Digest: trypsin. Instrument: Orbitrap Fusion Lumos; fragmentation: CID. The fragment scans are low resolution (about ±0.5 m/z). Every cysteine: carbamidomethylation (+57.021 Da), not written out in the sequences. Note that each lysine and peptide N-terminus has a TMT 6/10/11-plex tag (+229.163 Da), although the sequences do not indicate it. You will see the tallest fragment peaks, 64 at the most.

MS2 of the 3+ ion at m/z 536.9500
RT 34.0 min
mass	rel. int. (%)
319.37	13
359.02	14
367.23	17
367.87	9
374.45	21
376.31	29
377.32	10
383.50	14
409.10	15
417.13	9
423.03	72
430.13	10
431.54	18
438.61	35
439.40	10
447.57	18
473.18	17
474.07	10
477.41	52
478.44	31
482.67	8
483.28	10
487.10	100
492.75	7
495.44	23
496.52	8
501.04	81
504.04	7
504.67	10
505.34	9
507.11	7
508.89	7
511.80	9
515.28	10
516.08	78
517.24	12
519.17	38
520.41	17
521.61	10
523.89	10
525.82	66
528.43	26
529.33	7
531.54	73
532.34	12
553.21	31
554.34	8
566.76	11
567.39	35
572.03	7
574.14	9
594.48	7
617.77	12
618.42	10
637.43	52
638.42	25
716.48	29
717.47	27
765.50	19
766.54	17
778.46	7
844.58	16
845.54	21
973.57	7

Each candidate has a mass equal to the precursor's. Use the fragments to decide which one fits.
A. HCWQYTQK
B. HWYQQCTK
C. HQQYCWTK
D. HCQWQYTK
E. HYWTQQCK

B, namely HWYQQCTK. Totals of matched b and y ions: 5 for A, 17 for B, 7 for C, 5 for D and 8 for E.

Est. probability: 0.99
Fragment matches: 319.37 -> y3++, 359.02 -> b3++, 367.23 -> b1, 376.31 -> y1, 377.32 -> y1 isotope, 383.50 -> y4++, 423.03 -> b4++, 447.57 -> y5++, 477.41 -> y2, 487.10 -> b5++, 566.76 -> b6++, 637.43 -> y3, 638.42 -> y3 isotope, 716.48 -> b3, 765.50 -> y4, 844.58 -> b4